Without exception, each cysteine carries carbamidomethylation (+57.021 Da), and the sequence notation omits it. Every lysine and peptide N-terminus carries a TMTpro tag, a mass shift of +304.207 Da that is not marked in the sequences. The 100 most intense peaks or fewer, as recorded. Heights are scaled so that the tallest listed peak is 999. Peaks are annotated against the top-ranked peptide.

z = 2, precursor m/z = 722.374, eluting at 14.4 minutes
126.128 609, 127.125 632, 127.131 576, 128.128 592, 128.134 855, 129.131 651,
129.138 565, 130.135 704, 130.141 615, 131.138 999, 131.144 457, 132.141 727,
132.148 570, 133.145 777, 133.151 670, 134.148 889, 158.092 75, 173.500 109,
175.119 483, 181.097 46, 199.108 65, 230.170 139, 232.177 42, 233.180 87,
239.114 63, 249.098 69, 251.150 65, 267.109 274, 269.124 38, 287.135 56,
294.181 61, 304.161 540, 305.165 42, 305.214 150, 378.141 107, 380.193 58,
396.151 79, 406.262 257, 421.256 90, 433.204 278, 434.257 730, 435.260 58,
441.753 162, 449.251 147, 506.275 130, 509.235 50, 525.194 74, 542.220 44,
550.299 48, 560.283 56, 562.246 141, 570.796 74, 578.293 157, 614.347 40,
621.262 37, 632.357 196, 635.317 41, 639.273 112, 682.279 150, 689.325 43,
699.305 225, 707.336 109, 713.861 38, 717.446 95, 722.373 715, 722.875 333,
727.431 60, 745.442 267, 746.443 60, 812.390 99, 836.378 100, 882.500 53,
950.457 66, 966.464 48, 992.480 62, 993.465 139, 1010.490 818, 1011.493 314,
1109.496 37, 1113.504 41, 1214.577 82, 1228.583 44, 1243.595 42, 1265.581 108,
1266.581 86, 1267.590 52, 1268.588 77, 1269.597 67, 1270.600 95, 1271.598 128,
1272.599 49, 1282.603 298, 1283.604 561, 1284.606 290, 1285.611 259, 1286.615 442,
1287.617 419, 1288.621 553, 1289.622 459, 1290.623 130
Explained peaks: 175.12 y1, 304.16 y2, 433.20 y3, 562.25 y4, 699.31 y5, 812.39 y6, 1010.49 y8, 434.26 b1, 632.36 b3, 745.44 b4, 882.50 b5, 441.75 b5++, 506.28 b6++, 570.80 b7++, 635.32 b8++, 158.09 y1-NH3, 287.14 y2-NH3, 682.28 y5-NH3, 992.48 y8-H2O, 993.47 y8-NH3, 614.35 b3-H2O, 727.43 b4-H2O, 406.26 a1, 717.45 a4, 713.86 p-NH3++, 722.37 p++, 181.10 internal-PT-H2O, 199.11 internal-PT, 239.11 internal-HE-CO, 249.10 internal-HE-H2O, 251.15 internal-IH, 267.11 internal-HE, 378.14 internal-HEE-H2O, 380.19 internal-IHE, 396.15 internal-HEE, 449.25 internal-PTIH, 509.24 internal-IHEE, 525.19 internal-HEEE, 578.29 internal-PTIHE, 707.34 internal-PTIHEE, 305.21 cleaved tag, 126.13 reporter, 127.13 reporter, 127.13 reporter, 128.13 reporter, 128.13 reporter, 129.13 reporter, 129.14 reporter, 130.14 reporter, 130.14 reporter, 131.14 reporter, 131.14 reporter, 132.14 reporter, 132.15 reporter, 133.15 reporter, 133.15 reporter, 134.15 reporter, 305.17 y2 isotope, 435.26 b1 isotope, 722.88 p++ isotope, 746.44 b4 isotope, 1011.49 y8 isotope
Proposed sequence: EPTIHEEER
Probability correct: 99%
Modified residues: only the fixed ones
Formula: C55[13C]7H99N15[15N]2O22
Calculated monoisotopic mass: 1442.7326 Da
Matched intensity: 78%
Bonds covered: 7 of 8
Protein: Voltage-dependent R-type calcium channel subunit alpha-1E (Cacna1e, Q07652)
Location: 921-929
Species: Rattus norvegicus
Measured neutral mass: 1442.733 Da

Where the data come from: The analysed material came from Rattus norvegicus. Sample conditions: material: whole brain. Proteins were cut into peptides with trypsin. Instrument used: Orbitrap Fusion. Fragmentation used: HCD.